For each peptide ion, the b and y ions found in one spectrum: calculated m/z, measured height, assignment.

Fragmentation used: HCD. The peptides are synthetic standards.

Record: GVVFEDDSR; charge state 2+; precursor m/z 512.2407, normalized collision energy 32
157.097	27	b2+
175.119	19	y1+
256.166	18	b3+
262.151	37	y2+
377.178	10	y3+
384.662	6	y6++
492.205	23	y4+
621.247	48	y5+
768.316	100	y6+
867.384	38	y7+

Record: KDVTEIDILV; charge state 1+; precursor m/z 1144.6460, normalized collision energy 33
231.170	4	y2+
244.129	52	b2+
343.198	59	b3+
444.245	34	b4+
573.288	84	b5+
686.372	81	b6+
801.399	100	b7+
914.483	41	b8+
1027.567	6	b9+

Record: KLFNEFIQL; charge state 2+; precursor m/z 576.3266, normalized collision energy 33
132.102	33	y1+
242.186	3	b2+
260.160	25	y2+
316.674	3	b5++
373.245	2	y3+
389.255	8	b3+
390.208	4	b6++
446.750	1	b7++
503.298	7	b4+
632.340	71	b5+
779.409	100	b6+
892.493	54	b7+
1020.551	9	b8+

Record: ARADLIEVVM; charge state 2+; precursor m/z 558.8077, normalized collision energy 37
150.058	16	y1+
249.127	13	y2+
320.692	1	b6++
385.214	1	b7++
414.210	8	b4+
527.294	13	b5+
640.378	16	b6+
769.420	100	b7+
868.489	37	b8+
967.557	5	b9+